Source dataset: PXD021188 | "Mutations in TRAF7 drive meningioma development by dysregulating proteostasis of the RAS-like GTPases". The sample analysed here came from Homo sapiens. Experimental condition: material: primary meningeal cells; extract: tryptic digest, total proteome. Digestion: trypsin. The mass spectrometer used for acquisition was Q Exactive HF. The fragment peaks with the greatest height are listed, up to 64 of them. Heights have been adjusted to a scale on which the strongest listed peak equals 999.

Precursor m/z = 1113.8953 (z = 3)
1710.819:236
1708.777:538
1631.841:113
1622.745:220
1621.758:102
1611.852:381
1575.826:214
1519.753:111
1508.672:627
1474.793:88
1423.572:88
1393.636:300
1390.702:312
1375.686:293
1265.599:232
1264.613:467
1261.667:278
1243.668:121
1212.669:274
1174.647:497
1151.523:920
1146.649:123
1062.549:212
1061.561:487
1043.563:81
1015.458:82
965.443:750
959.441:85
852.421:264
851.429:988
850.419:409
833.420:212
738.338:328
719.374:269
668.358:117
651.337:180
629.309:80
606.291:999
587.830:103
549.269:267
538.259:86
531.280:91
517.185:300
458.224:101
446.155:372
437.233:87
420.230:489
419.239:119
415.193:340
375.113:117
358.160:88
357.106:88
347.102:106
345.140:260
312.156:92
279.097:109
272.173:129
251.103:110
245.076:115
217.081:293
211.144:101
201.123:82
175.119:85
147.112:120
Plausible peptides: {"EERPPELPLLSEQLSLDELWDMLGEC(+57.02)LK": "99%"}
Calculated mass: 3338.6414 Da
Precursor mass error: +6.8 ppm
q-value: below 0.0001
Protein match: E3 ubiquitin-protein ligase HUWE1 (HUWE1, Q7Z6Z7)
Protein positions: 3838-3865
Organism: Homo sapiens
Observed mass: 3338.664 Da
Order not shown by the fragments: E1-R3, P4-E6, P8-L9, Q13-L14, C26-L27
Ion assignments:
606.291 y5+
851.429 b7+
1151.523 y9+
965.443 y8+
1508.672 y12+
1708.777 y14+
1174.647 b10+
420.230 y3+
1061.561 b9+
1264.613 y10+
850.419 y7+
415.193 b3+
738.338 b6+
1390.702 b12+
1393.636 y11+
217.081 int. SE
1261.667 b11+
719.374 y6+
549.269 y4+
345.140 int. SEQ
833.420 b7-H2O+
1146.649 a10+
1243.668 b11-H2O+
147.112 y1+
668.358 int. PLLSEQ
245.076 int. DE
1631.841 b14+
347.102 int. GEC(+57.02)
587.830 b10++
1621.758 y13+
458.224 int. LSEQ
211.144 int. LP
531.280 b9++
358.160 int. LDE
201.123 int. LS
1043.563 b9-H2O+